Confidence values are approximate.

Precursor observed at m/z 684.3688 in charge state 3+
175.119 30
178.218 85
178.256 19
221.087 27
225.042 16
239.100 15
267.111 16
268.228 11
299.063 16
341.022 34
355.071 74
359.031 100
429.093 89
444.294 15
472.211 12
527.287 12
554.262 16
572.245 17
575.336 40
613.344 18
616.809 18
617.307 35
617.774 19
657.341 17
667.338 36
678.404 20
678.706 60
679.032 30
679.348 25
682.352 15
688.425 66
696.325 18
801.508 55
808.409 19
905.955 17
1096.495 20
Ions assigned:
  175.119 y(1)
  444.294 y(4)
  575.336 y(5)
  613.344 y(11)(2+)
  616.809 b(11)-H2O(2+)
  678.706 precursor-NH3(3+)
  682.352 b(12)(2+)
  688.425 y(6)
  696.325 b(6)-NH3
  801.508 y(7)
  808.409 b(7)-H2O
  1096.495 b(10)-NH3
Best match: QLGHNYIGTEHLLMGLVR
Posterior probability: 90%
Chemical formula: C91H147N27O25S
Monoisotopic mass: 2050.0782 Da
Precursor error: +3.1 ppm
Explained intensity: 33%
Bonds covered: 6 of 17
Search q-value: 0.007
Measured neutral mass: 2050.085 Da
Order not shown by the fragments: Q1-I7, G8-H11, G15-V17

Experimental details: Species of origin: Pyropia haitanensis. Cleaved with trypsin. Data were collected with HCD fragmentation on Orbitrap Fusion Lumos.